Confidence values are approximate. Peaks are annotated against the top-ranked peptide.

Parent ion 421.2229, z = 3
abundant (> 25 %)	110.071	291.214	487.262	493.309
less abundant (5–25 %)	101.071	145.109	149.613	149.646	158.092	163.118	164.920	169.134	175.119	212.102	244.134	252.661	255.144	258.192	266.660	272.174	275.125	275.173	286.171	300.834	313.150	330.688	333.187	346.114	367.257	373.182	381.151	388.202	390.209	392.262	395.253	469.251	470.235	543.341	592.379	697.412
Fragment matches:
175.119  y1
333.187  y3
390.209  y4
487.262  y5
244.134  y5 2+
258.192  b1
395.253  b2
266.660  b3 2+
330.688  b4 2+
388.202  b5 2+
158.092  y1-NH3
373.182  y4-NH3
469.251  y5-H2O
470.235  y5-NH3
367.257  a2
212.102  internal PGG
275.125  internal HH
313.150  internal PGGT
381.151  internal HQD
101.071  immonium Q
110.071  immonium H
145.109  cleaved tag
Ranked matches:
* (itraq4)-LHHQDPGGTR 0.99
Elemental formula: C50[13C]3H84N19[15N]O16
Monoisotopic mass: 1260.6445 Da
Explained intensity: 64%
Backbone bonds with an ion: 8 of 9
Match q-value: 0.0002

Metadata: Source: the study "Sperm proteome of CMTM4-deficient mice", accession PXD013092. The biological material was derived from Mus musculus. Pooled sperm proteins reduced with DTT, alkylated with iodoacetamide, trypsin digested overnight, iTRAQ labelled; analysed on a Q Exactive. Sample details: material: sperm; itraq mix: Cmtm4 knockout and wild type. Digestion was done with trypsin. MS/MS acquired on Q Exactive.